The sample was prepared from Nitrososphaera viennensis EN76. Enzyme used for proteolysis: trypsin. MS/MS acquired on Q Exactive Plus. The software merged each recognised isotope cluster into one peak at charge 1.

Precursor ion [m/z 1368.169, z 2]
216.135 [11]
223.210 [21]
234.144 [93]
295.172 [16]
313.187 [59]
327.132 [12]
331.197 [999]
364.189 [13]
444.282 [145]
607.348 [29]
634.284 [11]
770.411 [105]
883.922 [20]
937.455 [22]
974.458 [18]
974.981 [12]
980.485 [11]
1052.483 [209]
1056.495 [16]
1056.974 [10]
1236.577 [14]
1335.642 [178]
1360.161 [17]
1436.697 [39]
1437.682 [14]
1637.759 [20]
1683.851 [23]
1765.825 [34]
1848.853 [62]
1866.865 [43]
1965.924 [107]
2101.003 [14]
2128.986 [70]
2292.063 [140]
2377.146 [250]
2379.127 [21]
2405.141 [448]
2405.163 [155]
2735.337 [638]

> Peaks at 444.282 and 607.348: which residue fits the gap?
Difference 163.066, in line with tyrosine (Y) (residue mass 163.063).

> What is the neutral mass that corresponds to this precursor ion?
Neutral mass: 2734.323 Da; formula: (m/z − 1.00728) × 2.

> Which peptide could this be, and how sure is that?
ASGEFAAFRDPSVTSNQTVYYIPSK
Posterior probability: 0.99

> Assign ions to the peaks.
331.197 is y3, 2735.337 is precursor, 2405.141 is b22, 2377.146 is a22, 1052.483 is b10, 1335.642 is b13, 444.282 is y4, 2292.063 is b21, 1965.924 is b19, 770.411 is y6, 234.144 is y2, 2128.986 is b20, 1848.853 is b18-18, 313.187 is y3-18, 1866.865 is b18, 1436.697 is b14, 1765.825 is b17, 607.348 is y5, 1683.851 is y15, 937.455 is b9, 1637.759 is b16, 974.458 is b19-18^2, 1056.495 is b20-17^2, 1236.577 is b12, 2101.003 is a20, 364.189 is internal-TVY, 327.132 is b4-18, 634.284 is b7, 216.135 is y2-18

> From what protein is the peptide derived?
Putative CRISPR-associated protein Cas5d (cas5-1, A0A060HR59), residues 9 to 33.

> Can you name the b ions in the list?
b7, b9, b10, b12, b13, b14, b16, b17, b18, b19, b20, b21 and b22.